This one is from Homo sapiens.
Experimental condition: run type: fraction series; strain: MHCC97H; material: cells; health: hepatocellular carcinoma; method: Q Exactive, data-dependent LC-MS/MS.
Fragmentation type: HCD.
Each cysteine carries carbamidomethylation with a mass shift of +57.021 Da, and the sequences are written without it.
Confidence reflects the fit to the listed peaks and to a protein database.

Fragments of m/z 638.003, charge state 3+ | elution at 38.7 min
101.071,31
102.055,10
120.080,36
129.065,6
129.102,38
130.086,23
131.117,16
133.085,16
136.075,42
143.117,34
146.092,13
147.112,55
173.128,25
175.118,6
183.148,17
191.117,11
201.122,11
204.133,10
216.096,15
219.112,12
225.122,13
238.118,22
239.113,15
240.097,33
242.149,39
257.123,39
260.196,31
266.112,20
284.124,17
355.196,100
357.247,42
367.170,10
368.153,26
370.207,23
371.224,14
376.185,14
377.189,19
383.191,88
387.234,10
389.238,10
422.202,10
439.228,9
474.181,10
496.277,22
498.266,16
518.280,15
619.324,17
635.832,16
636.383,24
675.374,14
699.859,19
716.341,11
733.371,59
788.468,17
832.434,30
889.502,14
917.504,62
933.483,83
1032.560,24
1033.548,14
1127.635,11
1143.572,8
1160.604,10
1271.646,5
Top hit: (pyro)-QTAVLQQQVTVNTEELK (confident, 99%)
Mods: cyclisation to pyroglutamate on the N-terminus
Chemical formula: C82H138N22O30
Monoisotopic mass: 1910.9949 Da
Share of listed intensity explained: 53%
Observed mass: 1910.987 Da
Order taken from the database: Q1-A3
Fragment ions:
101.071,31 = Q immonium
102.055,10 = E immonium
120.080,36 = unassigned
129.065,6 = unassigned
129.102,38 = y1-H2O
130.086,23 = y1-NH3
131.117,16 = unassigned
133.085,16 = unassigned
136.075,42 = unassigned
143.117,34 = unassigned
146.092,13 = unassigned
147.112,55 = y1
173.128,25 = unassigned
175.118,6 = unassigned
183.148,17 = unassigned
191.117,11 = unassigned
201.122,11 = unassigned
204.133,10 = unassigned
216.096,15 = unassigned
219.112,12 = unassigned
225.122,13 = unassigned
238.118,22 = unassigned
239.113,15 = unassigned
240.097,33 = unassigned
242.149,39 = unassigned
257.123,39 = unassigned
260.196,31 = y2
266.112,20 = b3-H2O
284.124,17 = b3
355.196,100 = a4
357.247,42 = unassigned
367.170,10 = unassigned
368.153,26 = unassigned
370.207,23 = int. LQQ
371.224,14 = y3-H2O
376.185,14 = unassigned
377.189,19 = unassigned
383.191,88 = b4
387.234,10 = unassigned
389.238,10 = y3
422.202,10 = unassigned
439.228,9 = unassigned
474.181,10 = int. NTEE
496.277,22 = b5
498.266,16 = int. LQQQ
518.280,15 = y4
619.324,17 = y5
635.832,16 = y11-H2O(2+)
636.383,24 = unassigned
675.374,14 = unassigned
699.859,19 = y12-H2O(2+)
716.341,11 = y6-NH3
733.371,59 = y6
788.468,17 = unassigned
832.434,30 = y7
889.502,14 = unassigned
917.504,62 = unassigned
933.483,83 = y8
1032.560,24 = y9
1033.548,14 = unassigned
1127.635,11 = unassigned
1143.572,8 = y10-NH3
1160.604,10 = y10
1271.646,5 = y11-NH3